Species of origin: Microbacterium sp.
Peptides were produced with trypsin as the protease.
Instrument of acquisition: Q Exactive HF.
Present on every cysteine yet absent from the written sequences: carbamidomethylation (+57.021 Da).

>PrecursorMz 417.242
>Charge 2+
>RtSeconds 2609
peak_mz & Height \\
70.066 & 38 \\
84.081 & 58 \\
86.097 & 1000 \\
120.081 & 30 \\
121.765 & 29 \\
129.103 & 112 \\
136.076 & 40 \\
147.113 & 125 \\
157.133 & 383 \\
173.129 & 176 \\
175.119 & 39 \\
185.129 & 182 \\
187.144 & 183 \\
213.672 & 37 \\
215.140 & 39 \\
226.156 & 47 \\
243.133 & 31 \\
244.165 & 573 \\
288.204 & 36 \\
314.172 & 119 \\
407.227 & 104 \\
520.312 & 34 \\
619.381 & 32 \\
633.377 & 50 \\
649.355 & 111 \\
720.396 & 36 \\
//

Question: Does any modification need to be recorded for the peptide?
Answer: No, none to report.

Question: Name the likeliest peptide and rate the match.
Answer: LAELYPK (confidence 99%)

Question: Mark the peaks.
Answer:
* 147.11 = y1 +K
* 244.17 = y2 +P
* 407.23 = y3 +Y
* 520.31 = y4 +L
* 649.36 = y5 +E
* 720.40 = y6 +A
* 185.13 = b2 +LA
* 314.17 = b3 +E
* 129.10 = y1-H2O
* 226.16 = y2-H2O
* 157.13 = a2
* 215.14 = internal EL-CO
* 243.13 = internal EL
* 70.07 = immonium P
* 84.08 = immonium K-NH3
* 86.10 = immonium L/I
* 136.08 = immonium Y

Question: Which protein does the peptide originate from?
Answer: 50S ribosomal protein L15 (rplO, A0ACD4B4E9, Microbacterium maritypicum), residues 149 to 155.

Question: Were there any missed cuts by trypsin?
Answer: It has none.